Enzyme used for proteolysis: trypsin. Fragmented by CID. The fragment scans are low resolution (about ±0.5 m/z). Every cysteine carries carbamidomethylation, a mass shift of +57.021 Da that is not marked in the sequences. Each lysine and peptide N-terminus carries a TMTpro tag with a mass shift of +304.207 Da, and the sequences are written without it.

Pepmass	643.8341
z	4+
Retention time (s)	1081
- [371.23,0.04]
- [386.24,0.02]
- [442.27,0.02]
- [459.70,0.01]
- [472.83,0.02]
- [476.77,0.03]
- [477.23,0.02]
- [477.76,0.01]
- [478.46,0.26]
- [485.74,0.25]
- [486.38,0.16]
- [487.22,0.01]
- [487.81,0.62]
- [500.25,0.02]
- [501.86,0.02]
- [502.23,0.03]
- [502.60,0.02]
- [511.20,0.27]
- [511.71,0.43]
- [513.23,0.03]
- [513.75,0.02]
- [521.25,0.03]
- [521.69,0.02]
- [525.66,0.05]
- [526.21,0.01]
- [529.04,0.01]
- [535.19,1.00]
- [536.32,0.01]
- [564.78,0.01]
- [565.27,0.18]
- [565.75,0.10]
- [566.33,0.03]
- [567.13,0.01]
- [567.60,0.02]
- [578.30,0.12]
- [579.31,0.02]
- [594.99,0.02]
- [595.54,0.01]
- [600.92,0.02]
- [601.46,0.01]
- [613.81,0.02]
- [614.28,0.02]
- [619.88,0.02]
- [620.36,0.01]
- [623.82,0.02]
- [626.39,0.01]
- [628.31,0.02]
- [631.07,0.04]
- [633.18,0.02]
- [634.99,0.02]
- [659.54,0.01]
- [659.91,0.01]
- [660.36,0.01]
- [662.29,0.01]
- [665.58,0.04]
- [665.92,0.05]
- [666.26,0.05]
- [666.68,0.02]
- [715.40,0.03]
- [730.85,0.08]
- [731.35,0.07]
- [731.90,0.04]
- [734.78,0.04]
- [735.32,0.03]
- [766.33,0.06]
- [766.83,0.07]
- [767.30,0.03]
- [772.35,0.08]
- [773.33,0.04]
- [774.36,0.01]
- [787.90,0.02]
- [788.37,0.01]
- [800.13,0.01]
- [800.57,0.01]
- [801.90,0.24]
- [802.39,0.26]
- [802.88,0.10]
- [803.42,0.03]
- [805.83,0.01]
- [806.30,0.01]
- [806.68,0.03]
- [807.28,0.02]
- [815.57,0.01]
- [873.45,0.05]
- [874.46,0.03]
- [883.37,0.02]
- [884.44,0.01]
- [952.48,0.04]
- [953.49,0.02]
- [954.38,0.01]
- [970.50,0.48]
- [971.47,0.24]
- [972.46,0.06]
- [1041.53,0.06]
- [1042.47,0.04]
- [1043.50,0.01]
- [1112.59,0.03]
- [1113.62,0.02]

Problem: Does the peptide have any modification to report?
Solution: None.

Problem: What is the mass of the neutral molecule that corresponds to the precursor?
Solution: Neutral mass: 2571.307 Da; formula: (m/z − 1.00728) × 4.

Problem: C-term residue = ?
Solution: Arginine (R).

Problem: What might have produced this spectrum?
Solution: GSESPRPNPPHAAPTGSQEPVR (almost certain)

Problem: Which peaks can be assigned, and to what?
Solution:
y3	371.23
y9(2+)	485.74
b11(3+)	487.81
y4	500.25
b12(3+)	511.71
b13(3+)	535.19
b8(2+)	565.27
b3	578.30
b3 M+1	579.31
y6	715.40
b11(2+)	730.85
y7	772.35
y7 M+1	773.33
b13(2+)	802.39
y8	873.45
y8 M+1	874.46
y9-H2O	952.48
y9	970.50
y9 M+1	971.47
y10	1041.53
y10 M+1	1042.47